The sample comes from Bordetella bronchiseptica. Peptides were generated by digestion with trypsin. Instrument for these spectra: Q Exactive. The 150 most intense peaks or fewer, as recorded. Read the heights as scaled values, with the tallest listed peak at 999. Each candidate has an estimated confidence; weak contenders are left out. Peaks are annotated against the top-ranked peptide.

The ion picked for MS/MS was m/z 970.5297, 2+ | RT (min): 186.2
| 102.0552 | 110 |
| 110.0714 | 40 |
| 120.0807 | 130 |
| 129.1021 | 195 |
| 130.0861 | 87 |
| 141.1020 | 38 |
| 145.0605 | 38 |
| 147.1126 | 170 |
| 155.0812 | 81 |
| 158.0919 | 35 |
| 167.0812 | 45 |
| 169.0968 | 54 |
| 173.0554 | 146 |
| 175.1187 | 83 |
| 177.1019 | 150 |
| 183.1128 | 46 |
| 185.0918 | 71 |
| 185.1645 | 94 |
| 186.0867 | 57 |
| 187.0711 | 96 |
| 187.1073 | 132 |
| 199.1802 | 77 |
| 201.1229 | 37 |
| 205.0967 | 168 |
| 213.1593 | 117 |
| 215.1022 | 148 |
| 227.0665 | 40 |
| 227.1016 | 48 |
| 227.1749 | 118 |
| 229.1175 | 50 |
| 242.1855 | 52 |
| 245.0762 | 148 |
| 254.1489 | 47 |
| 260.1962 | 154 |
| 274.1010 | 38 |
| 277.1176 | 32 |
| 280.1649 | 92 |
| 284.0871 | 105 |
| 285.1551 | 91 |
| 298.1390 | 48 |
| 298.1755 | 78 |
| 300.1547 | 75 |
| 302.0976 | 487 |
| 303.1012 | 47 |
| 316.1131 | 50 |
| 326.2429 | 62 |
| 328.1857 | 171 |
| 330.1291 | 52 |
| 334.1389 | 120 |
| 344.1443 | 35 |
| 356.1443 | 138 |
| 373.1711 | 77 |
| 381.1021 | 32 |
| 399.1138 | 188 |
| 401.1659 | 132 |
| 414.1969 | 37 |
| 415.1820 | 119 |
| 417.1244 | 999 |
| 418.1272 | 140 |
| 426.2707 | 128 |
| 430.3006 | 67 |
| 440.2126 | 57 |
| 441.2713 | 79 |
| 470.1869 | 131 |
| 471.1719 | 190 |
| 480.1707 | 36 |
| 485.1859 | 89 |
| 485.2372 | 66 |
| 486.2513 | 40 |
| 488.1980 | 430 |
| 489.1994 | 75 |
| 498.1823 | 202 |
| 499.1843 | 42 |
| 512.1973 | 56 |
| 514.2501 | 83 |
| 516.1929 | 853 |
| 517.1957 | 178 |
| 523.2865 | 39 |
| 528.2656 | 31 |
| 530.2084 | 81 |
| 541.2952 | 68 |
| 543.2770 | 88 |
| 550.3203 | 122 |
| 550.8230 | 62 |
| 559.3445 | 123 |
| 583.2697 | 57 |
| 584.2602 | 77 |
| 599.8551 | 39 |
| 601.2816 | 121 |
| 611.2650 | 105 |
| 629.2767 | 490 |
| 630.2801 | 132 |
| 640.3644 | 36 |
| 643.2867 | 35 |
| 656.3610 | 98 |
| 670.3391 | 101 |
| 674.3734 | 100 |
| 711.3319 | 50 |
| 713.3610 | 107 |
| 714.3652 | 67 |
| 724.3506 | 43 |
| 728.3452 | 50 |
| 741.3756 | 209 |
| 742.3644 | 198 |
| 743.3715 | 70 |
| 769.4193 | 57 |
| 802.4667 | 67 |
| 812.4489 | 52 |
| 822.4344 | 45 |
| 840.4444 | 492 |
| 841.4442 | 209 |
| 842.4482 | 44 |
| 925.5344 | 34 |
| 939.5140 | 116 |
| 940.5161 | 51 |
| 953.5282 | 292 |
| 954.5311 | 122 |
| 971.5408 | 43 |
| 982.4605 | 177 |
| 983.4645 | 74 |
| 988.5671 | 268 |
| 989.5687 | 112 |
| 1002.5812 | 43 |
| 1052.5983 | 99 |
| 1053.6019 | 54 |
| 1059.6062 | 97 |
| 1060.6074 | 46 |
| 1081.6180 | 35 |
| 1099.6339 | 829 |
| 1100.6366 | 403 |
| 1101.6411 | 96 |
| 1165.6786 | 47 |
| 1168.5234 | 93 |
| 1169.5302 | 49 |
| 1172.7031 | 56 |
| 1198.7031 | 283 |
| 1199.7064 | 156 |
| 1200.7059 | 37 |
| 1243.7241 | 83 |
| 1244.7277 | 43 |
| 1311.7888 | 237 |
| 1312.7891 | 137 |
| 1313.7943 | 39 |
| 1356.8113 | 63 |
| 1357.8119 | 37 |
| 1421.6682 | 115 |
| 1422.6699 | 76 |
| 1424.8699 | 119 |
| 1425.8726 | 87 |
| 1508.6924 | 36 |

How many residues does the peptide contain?
Residues: 18.

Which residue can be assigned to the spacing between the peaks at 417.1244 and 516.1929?
Gap: 99.0685 | Match: valine (V) | Residue mass: 99.0684

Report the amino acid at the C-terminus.
It is lysine (K).

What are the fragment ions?
y1 147.1126, y2 260.1962, y4 430.3006, y5 559.3445, y6 674.3734, y7 802.4667, y9 1002.5812, y10 1099.6339, y10++ 550.3203, y11 1198.7031, y11++ 599.8551, y12 1311.7888, y13 1424.8699, b2 173.0554, b3 302.0976, b4 417.1244, b5 516.1929, b6 629.2767, b7 742.3644, y1-H2O 129.1021, y1-NH3 130.0861, y2-H2O 242.1855, y6-H2O 656.3610, y10-H2O 1081.6180, b3-H2O 284.0871, b4-H2O 399.1138, b5-H2O 498.1823, b6-H2O 611.2650, b7-H2O 724.3506, a2 145.0605, a3 274.1010, a5 488.1980, a6 601.2816, a7 714.3652, PS-H2O internal 167.0812, SL-H2O internal 183.1128, PS internal 185.0918, VI-CO internal 185.1645, GE internal 187.0711, DV-CO internal 187.1073, II-CO internal 199.1802, SL internal 201.1229, VI internal 213.1593, DV internal 215.1022, ED-H2O internal 227.0665, II internal 227.1749, ED internal 245.0762, PSL-H2O internal 280.1649, PSL internal 298.1755, EAV internal 300.1547, DEA internal 316.1131, VII internal 326.2429, DVI internal 328.1857, EDV internal 344.1443, KDE internal 373.1711, GEDV internal 401.1659, DEAV internal 415.1820, PSLK internal 426.2707, DVII internal 441.2713, LKDE internal 486.2513, PSLKD internal 541.2952, PSLKDE internal 670.3391, immonium E 102.0552, b3 isotope 303.1012, b4 isotope 418.1272, a5 isotope 489.1994, b5-H2O isotope 499.1843, b5 isotope 517.1957, y10++ isotope 550.8230, b6 isotope 630.2801, b7 isotope 743.3715, y10 isotope 1100.6366, y10 2nd isotope 1101.6411, y11 isotope 1199.7064, y11 2nd isotope 1200.7059, y12 isotope 1312.7891, y12 2nd isotope 1313.7943, y13 isotope 1425.8726

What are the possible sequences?
DGEDVIIVPSLKDEAVIK
Confidence: 99%

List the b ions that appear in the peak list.
b2, b3, b4, b5, b6 and b7.